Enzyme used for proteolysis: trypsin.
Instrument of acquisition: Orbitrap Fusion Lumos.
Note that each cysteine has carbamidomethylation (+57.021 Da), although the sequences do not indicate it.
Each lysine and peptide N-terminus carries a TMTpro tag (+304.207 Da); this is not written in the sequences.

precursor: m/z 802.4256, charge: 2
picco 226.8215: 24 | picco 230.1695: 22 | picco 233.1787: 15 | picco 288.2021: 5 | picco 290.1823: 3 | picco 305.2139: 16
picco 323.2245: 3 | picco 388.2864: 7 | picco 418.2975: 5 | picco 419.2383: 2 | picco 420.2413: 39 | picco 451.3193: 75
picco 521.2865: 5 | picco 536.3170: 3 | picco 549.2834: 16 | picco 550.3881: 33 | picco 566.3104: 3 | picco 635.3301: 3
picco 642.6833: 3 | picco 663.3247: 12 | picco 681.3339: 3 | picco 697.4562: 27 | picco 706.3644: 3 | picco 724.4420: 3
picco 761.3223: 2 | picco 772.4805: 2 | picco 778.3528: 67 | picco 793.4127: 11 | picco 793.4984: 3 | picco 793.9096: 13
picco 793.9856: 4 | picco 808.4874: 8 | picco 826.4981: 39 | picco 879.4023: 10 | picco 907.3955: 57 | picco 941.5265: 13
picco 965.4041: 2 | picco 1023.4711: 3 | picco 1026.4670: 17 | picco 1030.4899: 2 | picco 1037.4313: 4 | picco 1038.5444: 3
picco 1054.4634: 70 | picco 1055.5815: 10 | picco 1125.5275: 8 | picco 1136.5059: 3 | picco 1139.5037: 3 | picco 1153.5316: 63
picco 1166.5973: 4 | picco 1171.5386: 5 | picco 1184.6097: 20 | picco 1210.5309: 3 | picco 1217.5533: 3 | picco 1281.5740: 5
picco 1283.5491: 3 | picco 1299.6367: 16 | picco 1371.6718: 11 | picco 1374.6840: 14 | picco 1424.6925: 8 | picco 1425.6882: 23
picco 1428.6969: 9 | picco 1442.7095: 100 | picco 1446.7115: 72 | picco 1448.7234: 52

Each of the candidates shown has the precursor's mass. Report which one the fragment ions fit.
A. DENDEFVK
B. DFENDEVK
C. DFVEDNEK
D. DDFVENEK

Candidate A: DENDEFVK. b and y ions that find a matching peak: 13 for A, 6 for B, 4 for C and 4 for D.

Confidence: 0.99
Labelled peaks: 451.3193 -> y1 | 550.3881 -> y2 | 697.4562 -> y3 | 826.4981 -> y4 | 941.5265 -> y5 | 1184.6097 -> y7 | 420.2413 -> b1 | 549.2834 -> b2 | 663.3247 -> b3 | 778.3528 -> b4 | 907.3955 -> b5 | 1054.4634 -> b6 | 1153.5316 -> b7 | 808.4874 -> y4-H2O | 1038.5444 -> y6-NH3 | 1166.5973 -> y7-H2O | 761.3223 -> b4-NH3 | 1037.4313 -> b6-NH3 | 1136.5059 -> b7-NH3 | 521.2865 -> a2 | 635.3301 -> a3 | 879.4023 -> a5 | 1026.4670 -> a6 | 793.4127 -> p-H2O++ | 793.9096 -> p-NH3++ | 305.2139 -> cleaved tag